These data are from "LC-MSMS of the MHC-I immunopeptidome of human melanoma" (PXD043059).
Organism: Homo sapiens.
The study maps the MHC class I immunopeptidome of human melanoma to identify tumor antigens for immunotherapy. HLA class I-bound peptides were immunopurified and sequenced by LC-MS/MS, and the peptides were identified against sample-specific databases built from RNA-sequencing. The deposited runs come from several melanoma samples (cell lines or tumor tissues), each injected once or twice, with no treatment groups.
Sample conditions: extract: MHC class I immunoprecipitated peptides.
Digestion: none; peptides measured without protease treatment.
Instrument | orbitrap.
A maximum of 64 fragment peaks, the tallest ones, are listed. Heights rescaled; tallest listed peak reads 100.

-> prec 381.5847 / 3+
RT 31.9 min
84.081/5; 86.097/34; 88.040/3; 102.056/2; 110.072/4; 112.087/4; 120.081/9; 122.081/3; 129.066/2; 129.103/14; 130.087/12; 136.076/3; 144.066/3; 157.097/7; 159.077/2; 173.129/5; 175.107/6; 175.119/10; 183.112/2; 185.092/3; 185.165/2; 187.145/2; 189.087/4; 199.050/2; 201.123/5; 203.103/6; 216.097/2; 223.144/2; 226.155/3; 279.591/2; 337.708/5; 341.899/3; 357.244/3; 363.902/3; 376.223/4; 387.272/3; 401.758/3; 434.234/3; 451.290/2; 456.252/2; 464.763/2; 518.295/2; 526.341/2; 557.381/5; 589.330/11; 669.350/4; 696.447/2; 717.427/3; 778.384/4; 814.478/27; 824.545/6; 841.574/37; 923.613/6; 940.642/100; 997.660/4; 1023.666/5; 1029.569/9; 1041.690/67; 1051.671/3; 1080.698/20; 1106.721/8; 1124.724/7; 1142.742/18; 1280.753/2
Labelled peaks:
ion	m/z
imm(K-NH3)	84.081
imm(L/I)	86.097
imm(R-NH3)	112.087
internal TV-CO	173.129
a2	175.107
y1	175.119
internal TV-H2O	183.112
b2-H2O	185.092
internal TV	201.123
b2	203.103
y6++	357.244
y3	387.272
y5	557.381
y6-NH3	696.447
y7-NH3	824.545
y7	841.574
y8-NH3	923.613
y8	940.642
y9	1041.690
precursor	1142.742
Call: TTVKRGLVLR - 99%
Formula: C50H95N17O13
Monoisotopic mass: 1141.7295 Da
Matched intensity: 59%
Backbone bonds with an ion: 7 of 9
Neutral mass: 1141.732 Da
Another precursor seems to contribute: ITNPKAEITR (3+, m/z 381.56): y4 518.295, y5 589.330, y6 717.427, y7 814.478, y9 1029.569